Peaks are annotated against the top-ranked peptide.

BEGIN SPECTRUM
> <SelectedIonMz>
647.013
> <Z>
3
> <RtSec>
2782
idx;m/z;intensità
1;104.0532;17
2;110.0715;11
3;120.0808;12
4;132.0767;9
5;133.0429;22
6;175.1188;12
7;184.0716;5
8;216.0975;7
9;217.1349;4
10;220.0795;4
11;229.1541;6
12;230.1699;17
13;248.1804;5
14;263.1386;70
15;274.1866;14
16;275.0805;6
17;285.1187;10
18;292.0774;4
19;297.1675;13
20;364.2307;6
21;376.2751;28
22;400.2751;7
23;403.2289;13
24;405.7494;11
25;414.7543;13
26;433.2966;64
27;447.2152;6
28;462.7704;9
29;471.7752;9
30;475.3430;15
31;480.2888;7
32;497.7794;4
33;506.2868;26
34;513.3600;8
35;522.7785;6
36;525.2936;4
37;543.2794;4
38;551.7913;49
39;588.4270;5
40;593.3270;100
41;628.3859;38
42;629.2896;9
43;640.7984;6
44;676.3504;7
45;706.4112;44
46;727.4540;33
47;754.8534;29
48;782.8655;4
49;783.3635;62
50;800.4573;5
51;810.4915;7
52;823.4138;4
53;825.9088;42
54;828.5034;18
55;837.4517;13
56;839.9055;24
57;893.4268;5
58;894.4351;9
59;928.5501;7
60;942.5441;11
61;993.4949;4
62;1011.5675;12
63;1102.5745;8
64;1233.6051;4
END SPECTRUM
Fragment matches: y1 +K(+229.16) at 376.2751, y2 +G at 433.2966, y3 +C(+57.02) at 593.3270, y3^2 at 297.1675, y4 +L at 706.4112, y5 +M at 837.4517, b2 +(+229.16)-AV at 400.2751, b3 +L at 513.3600, b4 +D at 628.3859, b5 +V at 727.4540, b6 +T at 828.5034, b7 +N at 942.5441, b8 +C(+57.02) at 1102.5745, b9 +M at 1233.6051, b6-H2O at 810.4915, immonium M at 104.0532, immonium C(cam) at 133.0429, whole tag at 230.1699
Assignment: (+229.16)-AVLDVTNC(+57.02)MLC(+57.02)GK(+229.16), probability 99%
Modifications: a TMT 6/10/11-plex tag on the N-terminus, carbamidomethylation on C8, carbamidomethylation on C11 and a TMT 6/10/11-plex tag on K13; Elemental formula: C76[13C]8H145N19[15N]2O24S3; Theoretical neutral mass: 1938.0143 Da; Explained intensity: 43%; Cleavages seen: 11 of 12; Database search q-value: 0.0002; Species: Oceanidesulfovibrio marinus; Precursor neutral mass: 1938.017 Da; Order not shown by the fragments: A1-V2

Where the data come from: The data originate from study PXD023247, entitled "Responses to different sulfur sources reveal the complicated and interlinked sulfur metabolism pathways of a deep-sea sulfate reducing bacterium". Organism(s): Oceanidesulfovibrio marinus. Sample details: run type: fraction series; strain: CS1; material: cells. Digestion was done with trypsin. Which instrument and fragmentation? Q Exactive Plus and HCD.